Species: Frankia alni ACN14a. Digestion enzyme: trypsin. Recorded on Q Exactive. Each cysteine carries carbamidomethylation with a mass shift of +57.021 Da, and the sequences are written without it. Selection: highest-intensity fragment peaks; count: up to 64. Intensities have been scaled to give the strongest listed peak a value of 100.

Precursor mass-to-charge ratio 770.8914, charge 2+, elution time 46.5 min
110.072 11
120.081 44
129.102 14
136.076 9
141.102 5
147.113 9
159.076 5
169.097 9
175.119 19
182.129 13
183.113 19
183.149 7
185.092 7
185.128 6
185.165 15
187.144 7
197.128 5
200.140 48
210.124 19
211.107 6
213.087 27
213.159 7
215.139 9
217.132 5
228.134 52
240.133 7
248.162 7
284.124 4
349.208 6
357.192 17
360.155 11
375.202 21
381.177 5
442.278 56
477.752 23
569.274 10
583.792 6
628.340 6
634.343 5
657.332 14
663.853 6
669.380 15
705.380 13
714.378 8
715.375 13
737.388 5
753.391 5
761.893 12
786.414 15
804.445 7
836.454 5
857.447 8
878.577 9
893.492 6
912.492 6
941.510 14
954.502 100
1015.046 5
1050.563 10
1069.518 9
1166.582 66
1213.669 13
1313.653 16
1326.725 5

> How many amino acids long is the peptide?
15 residues.

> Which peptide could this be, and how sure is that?
1) QVFPDPAASADGPLR (99%)

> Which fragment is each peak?
954.502 y10+, 1166.582 y12+, 442.278 y4+, 228.134 b2+, 200.140 a2+, 120.081 imm. F, 213.087 internal-PD, 477.752 y10++, 375.202 b3+, 210.124 b2-H2O+, 175.119 y1+, 357.192 b3-H2O+, 1313.653 y13+, 786.414 y8+, 657.332 y13++, 715.375 y7+, 761.893 precursor-H2O++, 360.155 internal-FPD, 569.274 b5-H2O+, 1069.518 y11+, 169.097 internal-PA, 857.447 y9+, 185.092 internal-PD-CO, 240.133 internal-PAA, 211.107 b2-NH3+, 583.792 y12++, 628.340 y6+, 381.177 internal-PDPA, 159.076 internal-AS, 141.102 internal-PA-CO, 284.124 internal-DPA

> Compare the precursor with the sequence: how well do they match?
Calc. m/z 770.8914, error +0.1 ppm.

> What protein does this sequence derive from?
VOC domain-containing protein (FRAAL1366, Q0RQZ7), residues 31 to 45.

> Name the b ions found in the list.
b2 and b3.